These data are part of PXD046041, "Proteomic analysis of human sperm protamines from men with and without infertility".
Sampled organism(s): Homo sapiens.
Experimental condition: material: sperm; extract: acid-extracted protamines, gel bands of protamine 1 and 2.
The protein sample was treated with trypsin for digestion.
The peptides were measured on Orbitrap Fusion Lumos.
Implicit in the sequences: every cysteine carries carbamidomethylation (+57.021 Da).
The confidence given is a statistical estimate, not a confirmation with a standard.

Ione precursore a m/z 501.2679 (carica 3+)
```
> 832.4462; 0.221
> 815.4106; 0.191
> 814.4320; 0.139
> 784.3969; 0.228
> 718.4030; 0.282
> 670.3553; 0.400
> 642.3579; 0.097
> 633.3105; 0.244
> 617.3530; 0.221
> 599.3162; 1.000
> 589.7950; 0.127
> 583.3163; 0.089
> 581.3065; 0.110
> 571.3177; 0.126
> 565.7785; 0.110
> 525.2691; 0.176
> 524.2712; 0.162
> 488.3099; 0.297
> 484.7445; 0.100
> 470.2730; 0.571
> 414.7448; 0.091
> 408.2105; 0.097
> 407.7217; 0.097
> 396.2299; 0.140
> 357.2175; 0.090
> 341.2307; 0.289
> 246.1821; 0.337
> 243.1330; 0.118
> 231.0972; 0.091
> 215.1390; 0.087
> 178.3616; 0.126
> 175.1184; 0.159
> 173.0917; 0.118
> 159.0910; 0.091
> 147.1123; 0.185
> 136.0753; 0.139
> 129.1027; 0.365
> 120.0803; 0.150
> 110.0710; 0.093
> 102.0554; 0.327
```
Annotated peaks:
- 147.1123: y1 +K
- 246.1821: y2 +V
- 488.3099: y4 +LE
- 617.3530: y5 +E
- 718.4030: y6 +T
- 832.4462: y7 +N
- 341.2307: b3 +RAL
- 470.2730: b4 +E
- 599.3162: b5 +E
- 670.3553: b6 +A
- 784.3969: b7 +N
- 129.1027: y1-H2O
- 357.2175: y3-H2O
- 814.4320: y7-H2O
- 815.4106: y7-NH3
- 407.7217: y7-H2O++
- 408.2105: y7-NH3++
- 581.3065: b5-H2O
- 571.3177: a5
- 642.3579: a6
- 215.1390: internal LE-CO
- 231.0972: internal TE
- 243.1330: internal LE
- 102.0554: imm. E
Sequence: RALEEANTELEVK (99%)
Modified residues: none
Formula: C63H108N18O24
Monoisotopic mass: 1500.7784 Da
Share of listed intensity explained: 74%
Cleavages seen: 9 of 12
Protein: Keratin, type I cytoskeletal 17 (KRT17, Q04695)
Neutral mass: 1500.782 Da
Termini: one end was not made by the enzyme